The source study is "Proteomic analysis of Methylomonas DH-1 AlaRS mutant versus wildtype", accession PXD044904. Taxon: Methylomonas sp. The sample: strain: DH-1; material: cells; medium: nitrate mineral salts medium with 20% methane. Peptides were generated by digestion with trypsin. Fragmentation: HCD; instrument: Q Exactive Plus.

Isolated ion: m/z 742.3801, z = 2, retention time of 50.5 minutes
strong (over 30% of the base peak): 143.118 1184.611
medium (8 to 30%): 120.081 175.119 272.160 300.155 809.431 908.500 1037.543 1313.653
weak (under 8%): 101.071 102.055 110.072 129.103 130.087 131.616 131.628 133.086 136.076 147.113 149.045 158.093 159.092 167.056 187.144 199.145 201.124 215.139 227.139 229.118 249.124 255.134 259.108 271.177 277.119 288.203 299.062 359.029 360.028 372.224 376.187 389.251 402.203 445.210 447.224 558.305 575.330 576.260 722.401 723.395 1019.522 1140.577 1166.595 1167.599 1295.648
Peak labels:
* 175.12 = y1
* 288.20 = y2
* 389.25 = y3
* 575.33 = y4
* 722.40 = y5
* 809.43 = y6
* 908.50 = y7
* 1037.54 = y8
* 1184.61 = y9
* 1313.65 = y10
* 300.16 = b2
* 447.22 = b3
* 158.09 = y1-NH3
* 271.18 = y2-NH3
* 372.22 = y3-NH3
* 558.31 = y4-NH3
* 1019.52 = y8-H2O
* 1166.60 = y9-H2O
* 1295.65 = y10-H2O
* 143.12 = a1
* 272.16 = a2
* 187.14 = int TL-CO
* 201.12 = int EV-CO
* 215.14 = int TL
* 229.12 = int EV
* 249.12 = int EF-CO
* 259.11 = int EF-H2O
* 277.12 = int EF
* 376.19 = int FEV
* 102.06 = imm(E)
* 120.08 = imm(F)
* 159.09 = imm(W)
* 1167.60 = y9-H2O iso1
Suggested sequence: [Carbamidomethyl]-IEFEVSFWTLR (0.70)